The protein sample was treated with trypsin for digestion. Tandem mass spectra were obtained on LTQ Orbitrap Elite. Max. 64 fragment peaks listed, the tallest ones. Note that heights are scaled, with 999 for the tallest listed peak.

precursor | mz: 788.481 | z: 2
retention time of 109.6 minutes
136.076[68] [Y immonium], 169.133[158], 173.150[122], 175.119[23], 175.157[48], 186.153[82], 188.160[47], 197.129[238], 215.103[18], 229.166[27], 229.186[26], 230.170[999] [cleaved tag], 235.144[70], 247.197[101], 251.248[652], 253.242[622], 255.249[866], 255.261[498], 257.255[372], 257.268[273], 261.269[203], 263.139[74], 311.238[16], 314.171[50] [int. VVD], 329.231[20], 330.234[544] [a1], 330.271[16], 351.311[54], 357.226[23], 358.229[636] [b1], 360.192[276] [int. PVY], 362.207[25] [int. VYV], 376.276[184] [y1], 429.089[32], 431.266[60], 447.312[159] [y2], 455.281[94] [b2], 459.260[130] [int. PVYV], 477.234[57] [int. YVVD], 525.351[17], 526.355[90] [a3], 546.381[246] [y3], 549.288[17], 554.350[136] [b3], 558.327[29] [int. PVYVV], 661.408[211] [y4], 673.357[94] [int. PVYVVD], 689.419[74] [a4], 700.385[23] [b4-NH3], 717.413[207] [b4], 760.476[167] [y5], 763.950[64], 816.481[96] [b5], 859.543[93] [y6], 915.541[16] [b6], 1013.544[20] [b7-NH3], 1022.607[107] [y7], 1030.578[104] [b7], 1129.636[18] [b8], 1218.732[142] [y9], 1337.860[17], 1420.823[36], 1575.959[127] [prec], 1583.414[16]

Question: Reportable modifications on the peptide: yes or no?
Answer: Yes, a TMT 6/10/11-plex tag on the N-terminus and a TMT 6/10/11-plex tag on K10.

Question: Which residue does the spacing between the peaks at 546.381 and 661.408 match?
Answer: The gap comes to 115.027. The residue that fits is aspartate (D), residue mass 115.027.

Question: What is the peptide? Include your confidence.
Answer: (+229.16)-QPVYVVDVAK(+229.16) (99%)